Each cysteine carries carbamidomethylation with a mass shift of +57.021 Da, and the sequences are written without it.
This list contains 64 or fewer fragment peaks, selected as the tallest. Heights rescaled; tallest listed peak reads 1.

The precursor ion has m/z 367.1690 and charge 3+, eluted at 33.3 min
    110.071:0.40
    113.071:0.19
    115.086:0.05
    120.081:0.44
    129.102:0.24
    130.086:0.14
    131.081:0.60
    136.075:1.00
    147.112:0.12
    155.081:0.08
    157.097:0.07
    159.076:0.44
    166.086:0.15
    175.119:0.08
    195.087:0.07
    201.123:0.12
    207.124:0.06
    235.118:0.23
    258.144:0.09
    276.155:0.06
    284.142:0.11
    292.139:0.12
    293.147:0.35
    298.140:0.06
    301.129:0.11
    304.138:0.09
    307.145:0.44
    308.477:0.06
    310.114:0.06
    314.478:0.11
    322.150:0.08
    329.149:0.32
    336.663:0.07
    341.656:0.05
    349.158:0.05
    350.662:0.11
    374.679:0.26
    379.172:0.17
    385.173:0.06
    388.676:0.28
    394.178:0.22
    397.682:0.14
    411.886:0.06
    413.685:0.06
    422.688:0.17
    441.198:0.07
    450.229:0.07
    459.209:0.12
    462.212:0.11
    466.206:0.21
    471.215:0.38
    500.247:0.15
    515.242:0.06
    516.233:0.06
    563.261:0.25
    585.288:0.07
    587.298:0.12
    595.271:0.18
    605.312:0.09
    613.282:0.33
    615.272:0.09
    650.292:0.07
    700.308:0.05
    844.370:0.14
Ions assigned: y1 at 166.086, y2 at 329.149, y3 at 466.206, y4 at 563.261, y5 at 650.292, y6++ at 394.178, y7 at 844.370, y7++ at 422.688, y8++ at 471.215, y8+++ at 314.478, b2 at 159.076, y6-H2O++ at 385.173, y7-H2O++ at 413.685, y8-H2O++ at 462.212, a2 at 131.081, PG internal at 155.081, GH internal at 195.087, PH-CO internal at 207.124, PH internal at 235.118, PGH internal at 292.139, HY internal at 301.129, HSP-H2O internal at 304.138, HSP internal at 322.150, SPGH internal at 379.172, HSPH internal at 459.209, PGHSPH internal at 613.282, immonium H at 110.071, immonium F at 120.081, immonium Y at 136.075
Sequence: ASPGHSPHYF
Estimated probability: 0.99
Alternatives: -
Modifications: none
Intensity explained: 61%
Bonds covered: 8 of 9
Protein's organism: Homo sapiens
Observed mass: 1098.485 Da
Order not fixed by the main ion series: A1-S2

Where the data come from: Taxonomy: Homo sapiens. The technique used to fragment the peptides was HCD.